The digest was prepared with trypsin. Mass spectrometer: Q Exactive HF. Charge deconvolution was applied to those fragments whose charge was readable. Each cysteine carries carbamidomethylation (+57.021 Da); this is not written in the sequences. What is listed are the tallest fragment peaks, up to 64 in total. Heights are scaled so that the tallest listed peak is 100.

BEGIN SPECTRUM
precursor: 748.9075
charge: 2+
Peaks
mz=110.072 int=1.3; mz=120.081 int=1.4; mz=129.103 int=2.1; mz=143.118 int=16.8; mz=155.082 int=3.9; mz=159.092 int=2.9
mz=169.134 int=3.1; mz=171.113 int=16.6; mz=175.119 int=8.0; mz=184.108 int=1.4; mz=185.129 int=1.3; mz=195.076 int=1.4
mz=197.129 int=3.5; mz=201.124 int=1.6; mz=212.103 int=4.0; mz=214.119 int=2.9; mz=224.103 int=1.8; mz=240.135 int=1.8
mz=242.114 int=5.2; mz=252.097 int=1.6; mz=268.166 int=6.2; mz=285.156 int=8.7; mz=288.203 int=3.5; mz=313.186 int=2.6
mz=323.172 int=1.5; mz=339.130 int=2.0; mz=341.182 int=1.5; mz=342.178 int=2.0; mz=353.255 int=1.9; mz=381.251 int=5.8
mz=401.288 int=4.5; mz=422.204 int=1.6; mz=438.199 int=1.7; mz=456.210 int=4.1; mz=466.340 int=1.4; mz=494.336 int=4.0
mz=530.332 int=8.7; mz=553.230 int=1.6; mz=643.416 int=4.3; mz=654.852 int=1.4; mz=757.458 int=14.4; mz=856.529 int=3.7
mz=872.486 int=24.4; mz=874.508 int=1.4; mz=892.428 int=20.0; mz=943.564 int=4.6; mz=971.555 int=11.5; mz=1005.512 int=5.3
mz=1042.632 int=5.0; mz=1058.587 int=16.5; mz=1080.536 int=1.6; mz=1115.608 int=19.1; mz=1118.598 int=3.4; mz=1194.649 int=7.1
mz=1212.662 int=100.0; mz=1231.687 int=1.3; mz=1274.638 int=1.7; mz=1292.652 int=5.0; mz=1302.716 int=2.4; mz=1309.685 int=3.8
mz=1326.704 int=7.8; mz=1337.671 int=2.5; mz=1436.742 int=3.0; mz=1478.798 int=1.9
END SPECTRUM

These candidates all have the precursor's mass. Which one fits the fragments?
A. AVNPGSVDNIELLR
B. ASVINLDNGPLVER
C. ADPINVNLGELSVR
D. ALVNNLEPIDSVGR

Candidate A. Compare the matched b and y ions: 14 for A, 1 for B, 1 for C and 2 for D.

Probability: 0.99
Ion assignments:
143.118,a2
155.082,internal PG
171.113,b2
175.119,y1
184.108,internal NP-CO
212.103,internal NP
214.119,internal VN
224.103,internal PGS-H2O
242.114,internal PGS
285.156,b3
288.203,y2
341.182,internal PGSV
401.288,y3
422.204,b5-NH3
456.210,internal PGSVD
530.332,y4
643.416,y5
654.852,y12-H2O 2+
757.458,y6
872.486,y7
971.555,y8
1058.587,y9
1115.608,y10
1194.649,y11-H2O
1212.662,y11
1309.685,y12-NH3
1326.704,y12